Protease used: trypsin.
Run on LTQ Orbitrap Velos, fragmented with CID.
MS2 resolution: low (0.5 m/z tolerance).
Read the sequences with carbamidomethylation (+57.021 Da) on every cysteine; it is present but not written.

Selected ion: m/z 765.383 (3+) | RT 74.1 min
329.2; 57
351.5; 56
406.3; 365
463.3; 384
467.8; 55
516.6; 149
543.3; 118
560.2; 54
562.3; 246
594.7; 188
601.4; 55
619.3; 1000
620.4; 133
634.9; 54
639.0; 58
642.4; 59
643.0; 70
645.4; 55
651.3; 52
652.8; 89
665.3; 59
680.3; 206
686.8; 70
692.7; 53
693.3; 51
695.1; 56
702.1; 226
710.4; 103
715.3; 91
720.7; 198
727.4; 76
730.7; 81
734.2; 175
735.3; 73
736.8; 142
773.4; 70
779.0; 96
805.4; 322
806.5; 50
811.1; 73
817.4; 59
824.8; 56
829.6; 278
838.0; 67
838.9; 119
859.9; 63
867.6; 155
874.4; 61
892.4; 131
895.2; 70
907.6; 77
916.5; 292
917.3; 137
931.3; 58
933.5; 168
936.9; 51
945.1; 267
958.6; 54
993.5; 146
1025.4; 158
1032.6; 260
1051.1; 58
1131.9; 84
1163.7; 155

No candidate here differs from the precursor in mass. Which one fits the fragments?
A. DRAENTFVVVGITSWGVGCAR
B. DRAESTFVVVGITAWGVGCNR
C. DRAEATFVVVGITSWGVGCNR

Option A, DRAENTFVVVGITSWGVGCAR. Matched b and y ions per candidate: 21 for A, 4 for B and 5 for C.

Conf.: secure
Assigned peaks:
406.3,y3
463.3,y4
562.3,y5
594.7,b11++
601.4,y6-H2O
619.3,y6
620.4,y6 M+1
651.3,b12++
702.1,b13++
805.4,y7
806.5,y7 M+1
817.4,b7-NH3
829.6,b15-H2O++
874.4,y8-H2O
892.4,y8
916.5,b17++ or b8-NH3
933.5,b8
945.1,b18++
993.5,y9
1025.4,b19++
1032.6,b9
1163.7,y11